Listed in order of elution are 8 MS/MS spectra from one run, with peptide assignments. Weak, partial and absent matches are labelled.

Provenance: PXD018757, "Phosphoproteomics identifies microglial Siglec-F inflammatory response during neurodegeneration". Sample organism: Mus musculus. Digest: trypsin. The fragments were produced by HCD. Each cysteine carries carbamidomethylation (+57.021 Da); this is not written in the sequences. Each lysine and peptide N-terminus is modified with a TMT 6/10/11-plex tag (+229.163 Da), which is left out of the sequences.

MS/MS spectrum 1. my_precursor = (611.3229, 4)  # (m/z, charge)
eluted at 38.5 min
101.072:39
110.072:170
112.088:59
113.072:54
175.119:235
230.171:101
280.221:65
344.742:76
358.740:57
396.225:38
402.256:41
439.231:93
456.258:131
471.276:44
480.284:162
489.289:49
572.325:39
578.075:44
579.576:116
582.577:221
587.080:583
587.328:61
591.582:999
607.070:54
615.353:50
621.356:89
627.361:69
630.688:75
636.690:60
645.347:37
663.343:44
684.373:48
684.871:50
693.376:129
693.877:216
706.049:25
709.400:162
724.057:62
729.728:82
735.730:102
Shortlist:
  KESSS(ph)PSHQARPGVPPSR | moderate
  KESS(ph)SPSHQARPGVPPSR | very low
The site of the modification is ambiguous.
Fragment annotation (top candidate): y1 175.119, y4 456.258, y7 709.400, y13^2 693.376, b2^2 358.740, b3^2 402.256, y4-NH3 439.231, y13-H2O^2 684.373, b5-H3PO4^2 480.284, b7-H3PO4^2 572.325, p-NH3^4 607.070, Imm-Q 101.072, Imm-H 110.072, Imm-R-NH3 112.088, tag ion 230.171, y13-H2O^2 isotope 684.871, y13^2 isotope 693.877

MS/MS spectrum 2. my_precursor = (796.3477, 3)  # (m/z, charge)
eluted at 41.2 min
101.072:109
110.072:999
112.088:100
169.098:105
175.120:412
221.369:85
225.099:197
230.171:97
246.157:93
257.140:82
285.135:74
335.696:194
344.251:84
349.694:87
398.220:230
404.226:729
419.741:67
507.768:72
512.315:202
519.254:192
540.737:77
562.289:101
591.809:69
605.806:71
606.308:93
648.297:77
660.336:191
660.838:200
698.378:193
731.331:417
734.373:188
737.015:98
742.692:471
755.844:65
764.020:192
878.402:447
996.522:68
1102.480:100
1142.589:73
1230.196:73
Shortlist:
  RGS(ph)GEPAEQSHFM(ox)EDGTAR | very high
Calculated mass: 2386.0212 Da
Source protein: Caskin-1 (Caskin1, Q6P9K8)
Stretches of unproven order: R1-M13, G16-T17
Fragment annotation: y1 175.120, y2 246.157, y4 404.226, y5 519.254, y6 648.297, y7-CH4SO 731.331, y8-CH4SO 878.402, b3-H3PO4 512.315, b5-H3PO4 698.378, b5-H3PO4^2 349.694, b6-H3PO4^2 398.220, b9-H3PO4^2 562.289, b10-H3PO4^2 605.806, int. PA 169.098, int. SH 225.099, int. HF-CO 257.140, int. HF 285.135, Imm-Q 101.072, Imm-H 110.072, Imm-R-NH3 112.088, tag ion 230.171, b10-H3PO4^2 isotope 606.308

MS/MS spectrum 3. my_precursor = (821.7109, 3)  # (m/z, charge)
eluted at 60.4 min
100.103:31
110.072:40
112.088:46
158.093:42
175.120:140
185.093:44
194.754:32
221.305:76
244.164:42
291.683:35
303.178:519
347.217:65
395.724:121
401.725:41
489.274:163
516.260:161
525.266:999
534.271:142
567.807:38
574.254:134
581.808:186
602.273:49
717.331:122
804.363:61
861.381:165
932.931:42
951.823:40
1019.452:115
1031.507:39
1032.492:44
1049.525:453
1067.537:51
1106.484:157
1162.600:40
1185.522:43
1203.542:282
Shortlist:
  TRAYS(ph)GSDLPSGTGSGGGGADGAR | moderate
  T(ph)RAYSGSDLPSGTGSGGGGADGAR | very low
  TRAYSGS(ph)DLPSGTGSGGGGADGAR | very low
The site of the modification is ambiguous.
Source protein: E3 ubiquitin-protein ligase ZNRF2 (Znrf2, Q71FD5)
Fragment annotation (top candidate): y1 175.120, y3 303.178, y9 717.331, y10 804.363, y11 861.381, y13 1019.452, y14 1106.484, y15 1203.542, y15^2 602.273, b2^2 244.164, b8^2 574.254, y1-NH3 158.093, y15-H2O 1185.522, b5-H3PO4^2 395.724, b8-H3PO4 1049.525, b8-H3PO4^2 525.266, b9-H3PO4 1162.600, b9-H3PO4^2 581.808, int. PS 185.093, Imm-R-NH3 112.088

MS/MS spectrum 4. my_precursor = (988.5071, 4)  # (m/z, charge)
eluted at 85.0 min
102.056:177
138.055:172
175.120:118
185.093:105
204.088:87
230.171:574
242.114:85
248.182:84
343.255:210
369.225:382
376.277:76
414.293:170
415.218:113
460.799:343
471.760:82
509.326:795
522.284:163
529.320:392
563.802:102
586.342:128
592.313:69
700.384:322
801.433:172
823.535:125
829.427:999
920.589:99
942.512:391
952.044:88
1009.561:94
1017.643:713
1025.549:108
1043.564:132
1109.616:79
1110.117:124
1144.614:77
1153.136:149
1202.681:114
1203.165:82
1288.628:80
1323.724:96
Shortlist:
  IADGNEITTGTM(ox)VSSIDSEKQDS(ph)PPPKPPR | moderate
  IADGNEITTGTM(ox)VSSIDS(ph)EKQDSPPPKPPR | very low
The site of the modification is ambiguous.
Source protein: Tyrosine-protein phosphatase non-receptor type 12 (Ptpn12, P35831)
Fragment annotation (top candidate): y1 175.120, y3 369.225, y5 823.535, y6 920.589, y6^2 460.799, y7 1017.643, y7^2 509.326, b1 343.255, b2 414.293, b3 529.320, b4 586.342, b5 700.384, b6 829.427, b7 942.512, b8 1043.564, b9 1144.614, y13-H3PO4^2 952.044, y14-H3PO4^2 1009.561, y16-H3PO4^2 1109.616, y17-H3PO4^2 1153.136, b8-H2O 1025.549, a6 801.433, Imm-E 102.056, tag ion 230.171, y16-H3PO4^2 isotope 1110.117

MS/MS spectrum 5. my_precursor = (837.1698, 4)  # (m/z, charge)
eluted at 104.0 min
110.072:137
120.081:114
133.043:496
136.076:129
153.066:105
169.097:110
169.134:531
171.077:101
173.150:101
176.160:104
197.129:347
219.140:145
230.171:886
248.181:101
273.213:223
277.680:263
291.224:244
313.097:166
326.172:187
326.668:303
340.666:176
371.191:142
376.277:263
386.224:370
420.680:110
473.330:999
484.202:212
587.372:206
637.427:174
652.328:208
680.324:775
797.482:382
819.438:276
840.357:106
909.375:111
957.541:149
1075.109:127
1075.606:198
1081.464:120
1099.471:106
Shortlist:
  SS(ph)PVCSTAPVETEPKLS(ph)PSWNPK | moderate
  S(ph)SPVCSTAPVETEPKLS(ph)PSWNPK | very low
The site of the modification is ambiguous.
Source protein: Autophagy-related protein 2 homolog B (Atg2b, Q80XK6)
Fragment annotation (top candidate): y1 376.277, y2 473.330, y3 587.372, y6 957.541, b2 484.202, b4 680.324, b5 840.357, b8 1099.471, y10-H3PO4^2 797.482, y15-H3PO4^2 1075.109, b2-H3PO4 386.224, b6-H2O 909.375, b8-H2O 1081.464, a4 652.328, int. PVE 326.172, Imm-C(cam) 133.043, tag ion 230.171, y15-H3PO4^2 isotope 1075.606

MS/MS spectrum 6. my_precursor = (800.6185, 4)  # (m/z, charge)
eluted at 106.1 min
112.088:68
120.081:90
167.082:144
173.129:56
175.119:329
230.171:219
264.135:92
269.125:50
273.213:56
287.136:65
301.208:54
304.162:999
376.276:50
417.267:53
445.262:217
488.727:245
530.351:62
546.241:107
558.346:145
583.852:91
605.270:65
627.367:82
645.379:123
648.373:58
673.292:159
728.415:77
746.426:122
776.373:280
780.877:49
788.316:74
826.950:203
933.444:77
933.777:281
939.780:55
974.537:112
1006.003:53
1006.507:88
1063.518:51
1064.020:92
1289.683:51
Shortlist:
  AGSISTLDSLDFARYS(ph)DDGNRETDER | moderate
  AGSISTLDS(ph)LDFARYSDDGNRETDER | very low
The site of the modification is ambiguous.
Source protein: RAB11-binding protein RELCH (Relch, Q148V7)
Fragment annotation (top candidate): y1 175.119, y2 304.162, y8^2 488.727, y9^2 546.241, b1 301.208, b3 445.262, b4 558.346, b5 645.379, b6 746.426, b8 974.537, b11 1289.683, y2-NH3 287.136, b5-H2O 627.367, b6-H2O 728.415, b17-H3PO4^2 1006.003, b18-H3PO4^2 1063.518, a1 273.213, a3 417.267, a4 530.351, Imm-R-NH3 112.088, Imm-F 120.081, tag ion 230.171, b17-H3PO4^2 isotope 1006.507, b18-H3PO4^2 isotope 1064.020

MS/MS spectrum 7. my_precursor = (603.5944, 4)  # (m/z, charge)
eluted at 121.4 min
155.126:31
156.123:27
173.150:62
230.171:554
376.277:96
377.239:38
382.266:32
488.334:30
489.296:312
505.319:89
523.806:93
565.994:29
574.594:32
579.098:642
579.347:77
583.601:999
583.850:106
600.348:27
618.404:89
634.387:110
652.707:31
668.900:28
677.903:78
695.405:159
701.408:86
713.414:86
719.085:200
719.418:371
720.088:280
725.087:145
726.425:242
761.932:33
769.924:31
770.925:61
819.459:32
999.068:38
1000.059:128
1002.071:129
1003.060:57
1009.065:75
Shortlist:
  FGKADS(ph)YEKLEK | very high
Calculated mass: 2410.3321 Da
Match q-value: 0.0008
Source protein: Cyclin-dependent kinase 14 (Cdk14, O35495)
Stretches of unproven order: G2-D5, Y7-E8
Fragment annotation: y1 376.277, y2 505.319, y3 618.404, y4^2 488.334, y6^2 634.387, b1 377.239, b5^2 489.296, y7-H3PO4^2 668.900, y9-H3PO4^2 761.932, b6-H3PO4^2 523.806, p-H3PO4^4 579.098, tag ion 230.171, p-H3PO4^4 isotope 579.347

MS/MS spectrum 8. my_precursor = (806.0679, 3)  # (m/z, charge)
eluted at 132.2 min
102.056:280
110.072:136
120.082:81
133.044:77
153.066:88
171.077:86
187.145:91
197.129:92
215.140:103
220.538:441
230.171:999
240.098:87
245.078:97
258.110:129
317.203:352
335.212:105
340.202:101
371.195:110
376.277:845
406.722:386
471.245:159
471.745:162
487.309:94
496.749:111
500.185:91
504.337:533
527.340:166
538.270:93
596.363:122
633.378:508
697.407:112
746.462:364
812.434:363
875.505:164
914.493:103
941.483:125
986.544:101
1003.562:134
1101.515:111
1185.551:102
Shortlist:
  SPLS(ph)TDECTIQELEQK | moderate
  SPLST(ph)DECTIQELEQK | very low
The site of the modification is ambiguous.
Source protein: Leucine zipper putative tumor suppressor 1 (Lzts1, P60853)
Fragment annotation (top candidate): y1 376.277, y2 504.337, y3 633.378, y4 746.462, y5 875.505, y6 1003.562, b1 317.203, b3 527.340, y2-NH3 487.309, y6-NH3 986.544, b4-H3PO4 596.363, b5-H3PO4 697.407, b6-H3PO4 812.434, b7-H3PO4 941.483, b8-H3PO4 1101.515, int. TI-CO 187.145, int. TI-H2O 197.129, int. TI 215.140, int. QE-H2O 240.098, int. DE 245.078, int. QE 258.110, int. IQE 371.195, Imm-E 102.056, Imm-C(cam) 133.044, tag ion 230.171